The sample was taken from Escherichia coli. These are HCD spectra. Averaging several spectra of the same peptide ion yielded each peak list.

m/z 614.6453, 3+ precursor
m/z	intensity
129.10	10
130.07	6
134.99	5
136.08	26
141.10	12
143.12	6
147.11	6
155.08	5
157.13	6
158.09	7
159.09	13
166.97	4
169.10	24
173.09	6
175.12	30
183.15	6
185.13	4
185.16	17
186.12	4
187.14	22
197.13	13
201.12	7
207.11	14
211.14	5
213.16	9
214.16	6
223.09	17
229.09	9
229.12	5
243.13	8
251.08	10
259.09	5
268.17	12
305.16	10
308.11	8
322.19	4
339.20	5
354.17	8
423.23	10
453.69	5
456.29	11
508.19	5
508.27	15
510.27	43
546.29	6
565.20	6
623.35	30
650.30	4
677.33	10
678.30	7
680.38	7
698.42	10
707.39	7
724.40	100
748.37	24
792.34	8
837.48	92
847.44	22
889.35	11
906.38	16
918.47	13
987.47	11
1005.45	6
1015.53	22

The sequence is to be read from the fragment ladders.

A neutral mass of 1840.914 Da follows from the precursor at m/z 614.6453 with charge 3+.

The y series goes from the C-terminus, and its starting value is water plus a proton (19.018):
y1 175.12: +156.10 = R
y2 322.19: +147.07 = F
y3 423.23: +101.04 = T
y4 510.27: +87.04 = S
y5 623.35: +113.08 = L/I
y6 724.40: +101.05 = T
y7 837.48: +113.08 = L/I
From the last y ion up to MH+: 1004.44 = an unread stretch

b ladder, read from the N-terminal end, beginning with a proton (1.007):
b2 251.08: +250.07 = possibly C + F
b3 308.11: +57.03 = G
b5 508.19: +200.08 = possibly A + E, or C + P
b6 565.20: +57.01 = G
b8 792.34: +227.14 = possibly A + R, or L/I + N, or Q + V
b9 906.38: +114.04 = N
b10 1005.45: +99.07 = V

Partial sequence: {250.07}G{200.08}G{227.14}NVLTLSTFR. L is written for L/I.

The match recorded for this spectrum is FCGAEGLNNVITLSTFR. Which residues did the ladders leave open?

250.07: FC, 250.078 by calculation
200.08: AE, 200.080 by calculation
227.14: LN, 227.127 by calculation
Its calculated mass is 1840.914 Da, and the precursor gives 1840.914.

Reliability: 0.99
Peak annotations: 158.09 (y1-NH3) | 175.12 (y1) | 185.16 (VI-CO internal) | 201.12 (LS internal) | 213.16 (VI internal) | 223.09 (a2) | 229.09 (NN internal) | 251.08 (b2) | 305.16 (y2-NH3) | 308.11 (b3) | 322.19 (y2) | 423.23 (y3) | 508.19 (b5) | 510.27 (y4) | 565.20 (b6) | 623.35 (y5) | 724.40 (y6) | 792.34 (b8) | 837.48 (y7) | 889.35 (b9-NH3) | 906.38 (b9) | 1005.45 (b10)